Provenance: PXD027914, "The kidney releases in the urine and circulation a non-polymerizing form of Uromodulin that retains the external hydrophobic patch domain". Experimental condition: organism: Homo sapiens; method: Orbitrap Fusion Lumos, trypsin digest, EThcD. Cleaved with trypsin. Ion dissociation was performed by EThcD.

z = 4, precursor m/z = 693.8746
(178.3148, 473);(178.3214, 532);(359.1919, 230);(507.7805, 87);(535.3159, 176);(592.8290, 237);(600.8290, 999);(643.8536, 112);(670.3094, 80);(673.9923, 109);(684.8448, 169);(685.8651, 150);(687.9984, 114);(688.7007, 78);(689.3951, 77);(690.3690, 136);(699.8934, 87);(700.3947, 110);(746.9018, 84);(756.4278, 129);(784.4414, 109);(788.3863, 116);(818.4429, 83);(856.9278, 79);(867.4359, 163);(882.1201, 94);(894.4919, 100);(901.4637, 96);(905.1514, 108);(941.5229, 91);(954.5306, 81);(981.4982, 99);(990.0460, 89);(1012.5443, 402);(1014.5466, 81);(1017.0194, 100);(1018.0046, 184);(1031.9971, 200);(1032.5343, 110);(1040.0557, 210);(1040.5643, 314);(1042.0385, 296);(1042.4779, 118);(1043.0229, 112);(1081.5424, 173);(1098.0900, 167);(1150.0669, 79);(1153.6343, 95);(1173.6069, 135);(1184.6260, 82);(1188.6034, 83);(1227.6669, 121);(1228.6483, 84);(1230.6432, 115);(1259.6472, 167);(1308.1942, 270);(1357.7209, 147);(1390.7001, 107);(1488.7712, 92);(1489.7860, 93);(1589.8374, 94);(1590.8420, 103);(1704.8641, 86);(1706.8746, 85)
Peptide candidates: {"VM[+15.9949]GFIGGTADKPAPITDKEAEAILRR": 0.99}
Modified residues: oxidation on M2 | Molecular formula: C121H202N34O38S | Theoretical neutral mass: 2771.4640 Da | Matched intensity: 39% | Cleavages seen: 15 of 25 | Order not shown by the fragments: V1-G3, I5-G7, T8-A9, D10-A13, A22-I23, L24-R25
Fragment annotation:
y(10)^2+ 600.8290
y(13)^2+ 756.4278
z(8) 941.5229
z(9)^2+ 535.3159
z(10)^2+ 592.8290
z(12)^2+ 699.8934
z(19)^2+ 1040.0557
z(22)^2+ 1153.6343
z(23)^3+ 818.4429
c(9) 867.4359
c(15) 1488.7712
c(16) 1589.8374
c(17) 1704.8641
c(19)^2+ 981.4982
c(20)^2+ 1017.0194
c(21)^2+ 1081.5424
c(23)^2+ 1173.6069
c(25)^2+ 1308.1942
z(12)^2+ iso1 700.3947
z(19)^2+ iso1 1040.5643
c(15) iso1 1489.7860
c(16) iso1 1590.8420